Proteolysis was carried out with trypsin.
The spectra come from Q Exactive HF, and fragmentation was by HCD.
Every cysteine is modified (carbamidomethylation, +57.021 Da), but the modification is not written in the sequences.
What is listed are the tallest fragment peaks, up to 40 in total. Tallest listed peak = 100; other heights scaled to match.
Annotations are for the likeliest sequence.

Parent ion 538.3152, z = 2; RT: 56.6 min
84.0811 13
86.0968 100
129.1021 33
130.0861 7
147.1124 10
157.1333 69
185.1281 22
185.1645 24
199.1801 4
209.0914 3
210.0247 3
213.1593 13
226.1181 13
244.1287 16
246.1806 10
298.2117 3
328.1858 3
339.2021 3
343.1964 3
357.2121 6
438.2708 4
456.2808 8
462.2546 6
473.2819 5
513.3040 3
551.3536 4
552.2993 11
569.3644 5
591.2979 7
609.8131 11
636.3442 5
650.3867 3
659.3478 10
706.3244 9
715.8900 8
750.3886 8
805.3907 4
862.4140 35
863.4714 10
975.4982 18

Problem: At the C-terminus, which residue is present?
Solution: The residue is arginine (R).

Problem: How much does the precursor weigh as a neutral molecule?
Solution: 1074.616 Da, calculated as (m/z − 1.00728) × 2.

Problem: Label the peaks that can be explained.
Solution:
  473.2819 y4
  636.3442 y5 +Y
  750.3886 y6 +N
  863.4714 y7 +L
  213.1593 b2 +VL
  185.1645 a2
  86.0968 L/I immonium

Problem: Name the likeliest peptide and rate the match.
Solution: VLLNYGLQR
Posterior probability: 99%
Another precursor seems to contribute: AIIVDKLGVDESEVK [z=3] - y1 147.1124, b2 185.1281, y2 246.1806, b3 298.2117, y4 462.2546, y5 591.2979, y6 706.3244, y7 805.3907, y8 862.4140, y9 975.4982